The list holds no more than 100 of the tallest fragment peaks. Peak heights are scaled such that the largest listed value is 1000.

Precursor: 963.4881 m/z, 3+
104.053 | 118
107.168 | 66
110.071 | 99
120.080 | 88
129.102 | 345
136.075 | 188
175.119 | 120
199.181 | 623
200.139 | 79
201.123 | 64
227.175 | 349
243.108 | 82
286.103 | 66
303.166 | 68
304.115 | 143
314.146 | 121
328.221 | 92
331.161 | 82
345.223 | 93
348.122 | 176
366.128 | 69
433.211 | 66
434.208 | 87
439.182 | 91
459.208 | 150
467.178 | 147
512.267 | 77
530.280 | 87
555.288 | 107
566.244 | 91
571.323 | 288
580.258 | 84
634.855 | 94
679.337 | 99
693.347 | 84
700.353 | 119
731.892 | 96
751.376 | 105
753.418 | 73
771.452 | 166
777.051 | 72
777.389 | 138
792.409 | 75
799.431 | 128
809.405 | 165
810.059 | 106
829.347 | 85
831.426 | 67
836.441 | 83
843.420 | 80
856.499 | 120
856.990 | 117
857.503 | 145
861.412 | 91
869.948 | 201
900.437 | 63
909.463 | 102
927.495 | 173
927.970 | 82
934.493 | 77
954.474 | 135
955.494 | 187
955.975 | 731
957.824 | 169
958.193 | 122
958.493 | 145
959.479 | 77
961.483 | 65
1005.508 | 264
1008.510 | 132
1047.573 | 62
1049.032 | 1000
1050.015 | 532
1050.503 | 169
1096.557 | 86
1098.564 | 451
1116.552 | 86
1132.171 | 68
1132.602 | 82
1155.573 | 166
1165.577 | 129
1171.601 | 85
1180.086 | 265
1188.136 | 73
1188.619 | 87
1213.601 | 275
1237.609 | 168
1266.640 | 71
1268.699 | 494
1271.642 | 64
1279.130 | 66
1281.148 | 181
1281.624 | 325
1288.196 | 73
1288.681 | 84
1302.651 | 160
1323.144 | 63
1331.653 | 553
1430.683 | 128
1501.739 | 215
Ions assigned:
| m/z | ion |
|---|---|
| 175.119 | y1 +R |
| 345.223 | y3 +GL |
| 571.323 | y5 +PE |
| 700.353 | y6 +E |
| 799.431 | y7 +V |
| 1268.699 | y11 |
| 634.855 | y11 2+ |
| 731.892 | y13 2+ +GH |
| 869.948 | y15 2+ +FE |
| 955.975 | y17 2+ +GD |
| 1005.508 | y18 2+ +V |
| 1049.032 | y19 2+ +S |
| 1098.564 | y20 2+ +V |
| 1180.086 | y21 2+ +Y |
| 1237.609 | y22 2+ +D |
| 1331.653 | y24 2+ +TS |
| 227.175 | b2 +LI |
| 328.221 | b3 +T |
| 530.280 | b5 +SD |
| 693.347 | b6 +Y |
| 792.409 | b7 +V |
| 1171.601 | y21-NH3 2+ |
| 1323.144 | y24-NH3 2+ |
| 512.267 | b5-H2O |
| 199.181 | a2 |
| 957.824 | parent-NH3 3+ |
| 286.103 | int TSD-H2O |
| 304.115 | int TSD |
| 348.122 | int SDY-H2O |
| 366.128 | int SDY |
| 467.178 | int TSDY |
| 104.053 | imm(M) |
| 110.071 | imm(H) |
| 120.080 | imm(F) |
| 136.075 | imm(Y) |
Proposed sequence: LITSDYVSVGDFEGHPMLKVEPEGLR, probability 0.99
PTMs: none
Calculated mass: 2887.4426 Da
Mass error: -0.0 ppm
Bond coverage: 16 of 25
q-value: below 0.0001
Taxon: Akkermansia muciniphila
Measured neutral mass: 2887.442 Da

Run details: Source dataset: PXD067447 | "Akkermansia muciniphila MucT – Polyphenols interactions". Sample source (organism): Akkermansia muciniphila ATCC BAA-835. Experimental condition: strain: MucT (ATCC BAA-835); material: cells; medium: basal medium; treatment: vehicle control; time: 12 h. The proteins had been digested by trypsin. Spectra were acquired by HCD fragmentation; the instrument was Orbitrap Exploris 480.